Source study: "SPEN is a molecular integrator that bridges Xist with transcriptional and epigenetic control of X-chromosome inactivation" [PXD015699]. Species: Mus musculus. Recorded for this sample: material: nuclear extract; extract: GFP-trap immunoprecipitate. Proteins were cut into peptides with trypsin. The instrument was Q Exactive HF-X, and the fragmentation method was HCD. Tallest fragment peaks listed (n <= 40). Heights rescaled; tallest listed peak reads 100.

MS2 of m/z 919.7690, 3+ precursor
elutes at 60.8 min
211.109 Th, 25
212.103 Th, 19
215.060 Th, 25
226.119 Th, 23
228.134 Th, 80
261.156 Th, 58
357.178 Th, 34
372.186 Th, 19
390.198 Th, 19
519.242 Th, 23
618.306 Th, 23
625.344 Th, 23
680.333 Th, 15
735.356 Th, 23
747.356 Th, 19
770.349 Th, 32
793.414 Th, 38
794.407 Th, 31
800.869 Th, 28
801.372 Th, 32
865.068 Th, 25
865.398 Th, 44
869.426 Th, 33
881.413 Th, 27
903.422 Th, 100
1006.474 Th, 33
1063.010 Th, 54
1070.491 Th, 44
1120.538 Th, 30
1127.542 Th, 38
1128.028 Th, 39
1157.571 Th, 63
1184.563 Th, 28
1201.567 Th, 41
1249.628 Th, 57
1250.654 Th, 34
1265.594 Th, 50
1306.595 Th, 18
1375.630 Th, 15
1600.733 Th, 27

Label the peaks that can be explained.
211.109 b2-NH3; 228.134 b2; 261.156 y2; 357.178 b3; 372.186 y3-H2O; 390.198 y3; 519.242 y4; 618.306 y5; 735.356 b12++; 747.356 y6; 770.349 b6; 800.869 b13++; 801.372 y7-NH3; 869.426 b7; 1063.010 y18++; 1070.491 b18++; 1127.542 y19++; 1157.571 y10; 1184.563 b20++; 1265.594 y21++; 1375.630 y12; 1600.733 b13

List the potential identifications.
* VQEFEHVNGRWSMPELAEVEENK (confidence 0.99)